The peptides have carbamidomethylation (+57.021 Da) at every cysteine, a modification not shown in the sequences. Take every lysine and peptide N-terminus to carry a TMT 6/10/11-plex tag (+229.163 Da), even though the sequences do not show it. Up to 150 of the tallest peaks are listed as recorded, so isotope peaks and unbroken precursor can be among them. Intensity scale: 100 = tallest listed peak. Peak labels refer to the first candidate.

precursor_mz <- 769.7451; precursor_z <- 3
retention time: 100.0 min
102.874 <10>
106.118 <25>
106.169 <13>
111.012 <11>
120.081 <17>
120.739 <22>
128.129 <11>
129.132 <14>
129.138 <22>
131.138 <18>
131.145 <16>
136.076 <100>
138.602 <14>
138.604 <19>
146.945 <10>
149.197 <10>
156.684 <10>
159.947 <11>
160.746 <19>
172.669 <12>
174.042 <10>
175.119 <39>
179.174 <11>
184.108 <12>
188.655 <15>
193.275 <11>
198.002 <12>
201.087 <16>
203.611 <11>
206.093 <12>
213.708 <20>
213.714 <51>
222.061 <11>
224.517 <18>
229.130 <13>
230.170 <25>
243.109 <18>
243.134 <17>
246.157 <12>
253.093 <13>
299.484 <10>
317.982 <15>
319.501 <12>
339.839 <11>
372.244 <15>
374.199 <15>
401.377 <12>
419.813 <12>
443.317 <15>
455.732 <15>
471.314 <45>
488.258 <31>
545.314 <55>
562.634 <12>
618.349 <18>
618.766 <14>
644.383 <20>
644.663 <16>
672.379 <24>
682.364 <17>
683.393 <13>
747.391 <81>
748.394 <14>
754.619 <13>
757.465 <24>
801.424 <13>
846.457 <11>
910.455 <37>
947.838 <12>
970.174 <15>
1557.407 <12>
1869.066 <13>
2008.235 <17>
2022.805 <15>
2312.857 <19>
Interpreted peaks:
128.129,reporter
129.132,reporter
129.138,reporter
131.138,reporter
131.145,reporter
136.076,Y immonium
175.119,y1
229.130,y2-NH3
230.170,whole tag
243.109,internal-AGN
246.157,y2
372.244,b2
443.317,a3
471.314,b3
488.258,y5
618.349,b4
672.379,y7
683.393,b5-CH4SO
747.391,b5
748.394,b5 M+1
801.424,y8
846.457,b6-CH4SO
910.455,b6
Candidates:
1. AAVM[Oxidation]EYLAAEVLELAGNAAR (secure, 99%)
Precursor error: -0.4 ppm
Explained intensity: 42%
Cleavages seen: 10 of 19
Neutral mass: 2306.213 Da
Termini: one end was not made by the enzyme
Residues the ladder does not order: A1-A2, L7-L12, L14-A15, G16-A18

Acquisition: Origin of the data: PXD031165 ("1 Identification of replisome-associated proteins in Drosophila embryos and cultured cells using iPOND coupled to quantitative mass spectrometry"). The sample was taken from Drosophila melanogaster. Sample details: material: whole embryos; time: 3-5 h after egg laying (post-MZT); extract: iPOND streptavidin pull-down of EdU-labelled nascent chromatin; multiplexed conditions: EdU pulse and thymidine chase replicates. Digestion was done with trypsin. Fragmented using HCD.